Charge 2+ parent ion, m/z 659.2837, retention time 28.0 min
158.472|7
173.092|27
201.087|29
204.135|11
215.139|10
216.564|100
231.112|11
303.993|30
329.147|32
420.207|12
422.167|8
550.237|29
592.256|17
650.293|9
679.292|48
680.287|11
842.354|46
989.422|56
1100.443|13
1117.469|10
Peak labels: 204.135 = y2, 420.207 = y4, 592.256 = y6, 679.292 = y7, 842.354 = y8, 989.422 = y9, 201.087 = b2, 329.147 = b3, 550.237 = y10-H2O²⁺, 173.092 = a2
Hits:
- AEQFYSGDTDGK, probability 99%
Calculated monoisotopic mass: 1316.5521 Da
Precursor mass error: +0.6 ppm
Intensity explained: 60%
Cleavages seen: 7 of 11
Protein: 2-oxoglutarate dehydrogenase complex component E1 (ogdha, A0A8M2BJT5)
Residues: 422-433
Organism: Danio rerio
Measured neutral mass: 1316.553 Da
Residues whose order the peaks leave open: A1-E2, G7-D8, T9-D10, G11-K12

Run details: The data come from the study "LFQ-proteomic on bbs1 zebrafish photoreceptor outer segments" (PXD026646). The sample derives from Danio rerio. Protein cleavage by trypsin. These are HCD spectra acquired on Q Exactive HF.